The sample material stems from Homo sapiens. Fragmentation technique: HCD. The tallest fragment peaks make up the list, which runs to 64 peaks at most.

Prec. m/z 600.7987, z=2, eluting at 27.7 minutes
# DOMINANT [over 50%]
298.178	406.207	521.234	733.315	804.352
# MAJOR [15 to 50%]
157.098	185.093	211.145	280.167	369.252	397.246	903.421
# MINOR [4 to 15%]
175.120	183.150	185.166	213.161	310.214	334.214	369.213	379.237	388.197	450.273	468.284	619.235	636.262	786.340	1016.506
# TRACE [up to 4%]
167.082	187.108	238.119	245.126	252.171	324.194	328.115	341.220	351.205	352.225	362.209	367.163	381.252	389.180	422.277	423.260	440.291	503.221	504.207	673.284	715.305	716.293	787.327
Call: SPLVAPDN(deam)GSSR
Estimated probability: 99%
Also possible: none
Backbone bonds with an ion: 8 of 11
Protein: RELT-like protein 1 (RELL1, Q8IUW5)
Organism: Homo sapiens
Order taken from the database: S1-P2, G9-S11
Matched peaks: 175.120 (y1), 406.207 (y4), 521.234 (y5), 636.262 (y6), 733.315 (y7), 367.163 (y7^2), 804.352 (y8), 903.421 (y9), 1016.506 (y10), 185.093 (b2), 298.178 (b3), 397.246 (b4), 468.284 (b5), 245.126 (y2-17), 388.197 (y4-18), 389.180 (y4-17), 503.221 (y5-18), 504.207 (y5-17), 619.235 (y6-17), 715.305 (y7-18), 716.293 (y7-17), 786.340 (y8-18), 787.327 (y8-17), 167.082 (b2-18), 280.167 (b3-18), 379.237 (b4-18), 450.273 (b5-18), 157.098 (a2), 369.252 (a4), 440.291 (a5), 183.150 (int. PL-28), 185.166 (int. LV-28), 211.145 (int. PL), 213.161 (int. LV), 310.214 (int. PLV), 328.115 (int. PDN(deam)), 381.252 (int. PLVA)